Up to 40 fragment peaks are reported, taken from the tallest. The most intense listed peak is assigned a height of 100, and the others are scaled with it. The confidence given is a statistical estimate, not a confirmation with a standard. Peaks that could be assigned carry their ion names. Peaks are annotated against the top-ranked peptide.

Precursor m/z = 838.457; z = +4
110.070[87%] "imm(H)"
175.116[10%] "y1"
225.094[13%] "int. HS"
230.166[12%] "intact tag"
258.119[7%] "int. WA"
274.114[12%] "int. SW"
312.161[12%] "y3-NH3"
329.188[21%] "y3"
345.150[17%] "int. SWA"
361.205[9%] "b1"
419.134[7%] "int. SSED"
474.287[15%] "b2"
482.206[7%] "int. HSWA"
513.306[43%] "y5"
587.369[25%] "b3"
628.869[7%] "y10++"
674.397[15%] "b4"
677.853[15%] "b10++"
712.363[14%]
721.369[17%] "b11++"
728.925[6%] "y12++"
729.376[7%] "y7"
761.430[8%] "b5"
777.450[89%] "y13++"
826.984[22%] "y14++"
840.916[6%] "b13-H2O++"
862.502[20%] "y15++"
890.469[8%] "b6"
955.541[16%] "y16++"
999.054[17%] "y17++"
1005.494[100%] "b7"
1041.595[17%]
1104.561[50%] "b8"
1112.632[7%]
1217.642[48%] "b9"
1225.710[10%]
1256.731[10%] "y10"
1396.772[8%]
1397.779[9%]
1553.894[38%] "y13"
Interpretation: [TMT6plex]-MLISSEDVLHSWAVPSLGLK[TMT6plex]TDAIPGR 0.99
PTMs: a TMT 6/10/11-plex tag on the N-terminus and a TMT 6/10/11-plex tag on K20 | Elemental formula: C145[13C]8H250N36[15N]2O43S | Theoretical neutral mass: 3349.8474 Da | Matched intensity: 93% | Residues the ladder does not order: S16-L17, G18-K20, T21-D22, A23-I24, P25-G26

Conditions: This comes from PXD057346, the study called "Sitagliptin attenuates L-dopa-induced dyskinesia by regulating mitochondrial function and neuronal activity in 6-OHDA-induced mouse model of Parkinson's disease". Sample organism: Mus musculus. The sample: run type: fraction series; material: striatum; mixed conditions: vehicle + L-dopa and sitagliptin + L-dopa; fraction: fraction 03. Enzymatic digestion was performed using trypsin. Measured on Orbitrap Exploris 240 (HCD).